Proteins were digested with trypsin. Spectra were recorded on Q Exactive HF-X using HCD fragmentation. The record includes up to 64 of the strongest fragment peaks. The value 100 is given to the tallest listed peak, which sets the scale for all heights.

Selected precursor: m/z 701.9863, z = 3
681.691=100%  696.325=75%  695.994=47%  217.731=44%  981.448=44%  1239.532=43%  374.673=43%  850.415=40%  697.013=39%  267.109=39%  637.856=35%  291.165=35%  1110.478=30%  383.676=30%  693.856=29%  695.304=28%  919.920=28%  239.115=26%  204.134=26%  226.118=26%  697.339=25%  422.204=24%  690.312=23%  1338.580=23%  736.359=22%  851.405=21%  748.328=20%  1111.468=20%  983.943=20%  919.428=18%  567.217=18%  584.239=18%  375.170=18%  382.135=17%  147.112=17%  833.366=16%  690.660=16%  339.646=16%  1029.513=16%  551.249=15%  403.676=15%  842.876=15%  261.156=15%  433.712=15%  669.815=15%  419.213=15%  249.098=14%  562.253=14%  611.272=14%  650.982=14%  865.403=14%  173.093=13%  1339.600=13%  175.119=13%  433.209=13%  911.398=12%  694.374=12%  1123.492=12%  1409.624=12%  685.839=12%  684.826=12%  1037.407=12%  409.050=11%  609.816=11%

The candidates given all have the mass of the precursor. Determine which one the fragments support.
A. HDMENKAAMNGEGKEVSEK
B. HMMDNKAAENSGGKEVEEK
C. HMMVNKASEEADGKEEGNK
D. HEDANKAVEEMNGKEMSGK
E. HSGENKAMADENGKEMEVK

D - HEDANKAVEEMNGKEMSGK. Matched b and y ions by option: 2 for A, 2 for B, 3 for C, 24 for D and 2 for E.

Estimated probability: 0.99
What each peak is:
y1	147.112
y2	204.134
a2	239.115
b2-H2O	249.098
b2	267.109
y3	291.165
b6-NH3 2+	339.646
b7-H2O 2+	374.673
b7-NH3 2+	375.170
b3	382.135
b7 2+	383.676
y4	422.204
b8 2+	433.209
y5	551.249
b10 2+	562.253
b5	567.217
y11-H2O 2+	611.272
y12 2+	669.815
b6	695.304
precursor-H2O 3+	695.994
y13-H2O 2+	696.325
y7	736.359
b7-H2O	748.328
y8-NH3	833.366
y8	850.415
b8	865.403
y17 2+	919.428
y9	981.448
y18 2+	983.943
y10	1110.478
b10	1123.492
y11	1239.532
y12	1338.580
y13	1409.624